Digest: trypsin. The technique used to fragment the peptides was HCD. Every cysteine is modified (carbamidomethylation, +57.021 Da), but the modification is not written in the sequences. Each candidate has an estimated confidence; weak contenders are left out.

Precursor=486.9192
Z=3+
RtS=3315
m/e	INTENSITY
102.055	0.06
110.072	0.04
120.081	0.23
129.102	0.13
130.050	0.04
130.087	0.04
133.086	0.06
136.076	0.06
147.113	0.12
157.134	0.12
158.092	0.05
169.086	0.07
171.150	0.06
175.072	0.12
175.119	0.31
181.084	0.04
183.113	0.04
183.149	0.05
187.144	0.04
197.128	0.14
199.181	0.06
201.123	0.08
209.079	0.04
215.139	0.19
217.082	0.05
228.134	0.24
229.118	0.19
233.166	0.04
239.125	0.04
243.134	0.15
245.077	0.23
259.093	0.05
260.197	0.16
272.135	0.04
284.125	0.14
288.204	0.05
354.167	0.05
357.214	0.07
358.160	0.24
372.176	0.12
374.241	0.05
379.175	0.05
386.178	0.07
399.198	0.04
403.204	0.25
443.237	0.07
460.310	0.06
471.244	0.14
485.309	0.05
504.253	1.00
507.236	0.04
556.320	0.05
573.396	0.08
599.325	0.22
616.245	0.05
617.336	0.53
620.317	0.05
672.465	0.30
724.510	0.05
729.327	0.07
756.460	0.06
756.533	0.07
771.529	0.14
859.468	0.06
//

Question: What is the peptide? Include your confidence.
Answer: LDELEELLTNNR
Assignment confidence: 0.99

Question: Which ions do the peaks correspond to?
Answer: 102.055: immonium E, 158.092: y1-NH3, 175.119: y1, 187.144: int. LT-CO, 197.128: int. LT-H2O, 201.123: a2, 215.139: int. LT, 217.082: int. DE-CO, 229.118: b2, 243.134: int. EL, 245.077: int. DE, 259.093: int. EE, 272.135: y2-NH3, 354.167: int. ELE-H2O, 358.160: b3, 372.176: int. ELE, 386.178: y3-NH3, 403.204: y3, 471.244: b4, 504.253: y4, 599.325: y5-H2O, 617.336: y5, 729.327: b6, 859.468: y7

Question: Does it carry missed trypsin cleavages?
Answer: None were missed.

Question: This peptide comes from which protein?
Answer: NADH dehydrogenase [ubiquinone] iron-sulfur protein 2, mitochondrial (NDUFS2, O75306, Homo sapiens), residues 255 to 266.

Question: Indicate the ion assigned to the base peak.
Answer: m/z: 504.253 | Ion: y4 | Description: the last 4 residues (TNNR), charge 1+

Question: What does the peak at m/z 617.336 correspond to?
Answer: The signal at m/z 617.336 corresponds to y5, namely the last 5 residues (LTNNR), charge 1+.